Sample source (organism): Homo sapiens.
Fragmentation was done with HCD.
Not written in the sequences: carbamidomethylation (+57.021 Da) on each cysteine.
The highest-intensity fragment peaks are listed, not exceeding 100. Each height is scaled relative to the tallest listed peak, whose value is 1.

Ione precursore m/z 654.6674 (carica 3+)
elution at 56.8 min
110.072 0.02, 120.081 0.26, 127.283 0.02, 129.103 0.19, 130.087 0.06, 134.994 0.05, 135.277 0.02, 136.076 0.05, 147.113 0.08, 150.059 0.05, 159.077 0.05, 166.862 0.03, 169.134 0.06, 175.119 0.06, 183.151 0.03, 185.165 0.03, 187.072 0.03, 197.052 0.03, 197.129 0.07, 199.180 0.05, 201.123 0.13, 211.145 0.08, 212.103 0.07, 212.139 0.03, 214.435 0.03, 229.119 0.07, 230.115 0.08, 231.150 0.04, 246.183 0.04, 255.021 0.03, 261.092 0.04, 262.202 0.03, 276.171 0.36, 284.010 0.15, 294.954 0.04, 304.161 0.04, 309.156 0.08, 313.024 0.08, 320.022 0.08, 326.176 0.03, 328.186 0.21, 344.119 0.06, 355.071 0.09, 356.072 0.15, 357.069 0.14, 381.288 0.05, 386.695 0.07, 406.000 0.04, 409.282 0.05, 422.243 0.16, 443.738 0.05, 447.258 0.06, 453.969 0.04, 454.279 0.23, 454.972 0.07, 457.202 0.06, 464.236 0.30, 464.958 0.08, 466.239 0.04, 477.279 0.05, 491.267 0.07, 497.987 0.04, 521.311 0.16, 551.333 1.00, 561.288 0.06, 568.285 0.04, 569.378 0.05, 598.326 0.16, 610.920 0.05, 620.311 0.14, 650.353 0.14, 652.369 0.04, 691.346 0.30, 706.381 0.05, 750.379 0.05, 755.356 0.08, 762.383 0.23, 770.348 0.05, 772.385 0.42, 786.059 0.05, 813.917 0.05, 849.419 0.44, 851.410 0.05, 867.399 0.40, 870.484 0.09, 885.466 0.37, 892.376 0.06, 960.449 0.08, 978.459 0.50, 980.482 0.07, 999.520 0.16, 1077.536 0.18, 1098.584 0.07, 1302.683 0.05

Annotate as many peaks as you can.
147.113 -> y1 +K; 246.183 -> y2 +V; 491.267 -> y4 +NM; 620.311 -> y5 +E; 691.346 -> y6 +A; 762.383 -> y7 +A; 849.419 -> y8 +S; 978.459 -> y9 +E; 1077.536 -> y10 +V; 464.236 -> b4; 561.288 -> b5 +P; 772.385 -> b7 +PN; 386.695 -> b7^2+; 885.466 -> b8 +I; 129.103 -> y1-H2O; 130.087 -> y1-NH3; 960.449 -> y9-H2O; 755.356 -> b7-NH3; 212.103 -> internal SAA-H2O; 230.115 -> internal SAA; 309.156 -> internal PPN; 422.243 -> internal PPNI; 521.311 -> internal PPNIV; 650.353 -> internal PPNIVE; 120.081 -> imm. F

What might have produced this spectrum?
KMGFPPNIVESAAENMVK 99%

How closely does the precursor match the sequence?
From the calculated m/z, 654.6656, an error of +2.7 ppm follows.

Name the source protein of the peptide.
Succinate--CoA ligase [ADP-forming] subunit beta, mitochondrial (SUCLA2, Q9P2R7), residues 225 to 242.

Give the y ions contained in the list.
y1, y2, y4, y5, y6, y7, y8, y9 and y10.

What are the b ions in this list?
b4, b5, b7 and b8.